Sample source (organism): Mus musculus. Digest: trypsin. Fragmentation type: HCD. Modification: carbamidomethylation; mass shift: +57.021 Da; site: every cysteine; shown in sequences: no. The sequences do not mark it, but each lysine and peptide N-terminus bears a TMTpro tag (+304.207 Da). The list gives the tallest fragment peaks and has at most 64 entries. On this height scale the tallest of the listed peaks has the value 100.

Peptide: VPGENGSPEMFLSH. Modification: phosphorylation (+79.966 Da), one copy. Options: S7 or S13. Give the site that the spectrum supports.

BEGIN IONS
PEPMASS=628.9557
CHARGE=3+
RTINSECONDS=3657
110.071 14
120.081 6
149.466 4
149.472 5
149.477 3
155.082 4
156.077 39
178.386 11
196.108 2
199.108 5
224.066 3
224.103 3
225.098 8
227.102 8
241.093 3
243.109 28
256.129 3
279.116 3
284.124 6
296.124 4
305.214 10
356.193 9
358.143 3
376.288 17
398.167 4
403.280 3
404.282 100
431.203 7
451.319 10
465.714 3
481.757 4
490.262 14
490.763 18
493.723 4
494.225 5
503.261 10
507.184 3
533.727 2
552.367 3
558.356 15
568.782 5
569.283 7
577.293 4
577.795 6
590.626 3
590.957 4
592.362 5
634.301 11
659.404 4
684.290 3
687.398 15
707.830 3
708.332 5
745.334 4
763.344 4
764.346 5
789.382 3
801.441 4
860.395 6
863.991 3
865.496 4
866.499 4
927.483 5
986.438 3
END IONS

ion(s): y(2) at 243.109, y(4) at 503.261 and y(5) at 634.301 | fits: S7 | does not fit: S13. So it is S7: VPGENGS(ph)PEMFLSH.

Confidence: 99%
Ions assigned: 110.071 imm H | 120.081 imm F | 155.082 int PG | 156.077 y(1) | 199.108 int PE-CO | 225.098 y(2)-H2O | 227.102 int PE | 243.109 y(2) | 279.116 int MF | 284.124 int PGE | 305.214 tag ion | 356.193 y(3) | 358.143 int PEM | 376.288 a(1) | 398.167 int PGEN | 404.282 b(1) | 493.723 y(9)-H3PO4++ | 503.261 y(4) | 558.356 b(3) | 634.301 y(5) | 659.404 a(4) | 687.398 b(4) | 745.334 y(6)-H2O | 763.344 y(6) | 801.441 b(5) | 860.395 y(7) | 927.483 b(7)-H3PO4 | 986.438 y(9)-H3PO4